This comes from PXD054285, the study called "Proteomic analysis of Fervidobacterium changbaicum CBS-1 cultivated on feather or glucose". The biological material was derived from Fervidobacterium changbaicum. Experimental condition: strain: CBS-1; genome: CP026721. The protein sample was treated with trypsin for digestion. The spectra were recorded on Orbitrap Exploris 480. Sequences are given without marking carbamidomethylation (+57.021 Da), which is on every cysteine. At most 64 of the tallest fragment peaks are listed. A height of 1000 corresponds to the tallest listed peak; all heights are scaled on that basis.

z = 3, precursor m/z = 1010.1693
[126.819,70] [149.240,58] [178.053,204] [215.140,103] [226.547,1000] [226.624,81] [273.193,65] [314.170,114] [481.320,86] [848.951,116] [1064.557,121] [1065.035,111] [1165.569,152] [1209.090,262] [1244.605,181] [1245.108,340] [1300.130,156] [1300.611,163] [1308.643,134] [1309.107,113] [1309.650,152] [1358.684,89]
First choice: ELAVQASSDTNTDVDRNQIQAELNQLR
Confidence in the match: 85%
Other contenders: ELAVQASSDTNTNVDRNQIQAELDQLR - 5%
More than one sequence is compatible with the scan.
Modifications: none; Formula: C123H206N40O49; Precursor neutral mass: 3027.486 Da; Residues whose order the peaks leave open: E1-A3, S8-D9, T10-D13, V14-R27
What each peak is for the leading candidate: a2 215.14, b3 314.17, y14²⁺ 848.95, y18²⁺ 1064.56, y20²⁺ 1165.57, y21²⁺ 1209.09, y22²⁺ 1244.61, y22²⁺ iso1 1245.11, y23-NH3²⁺ 1300.13, y23²⁺ 1308.64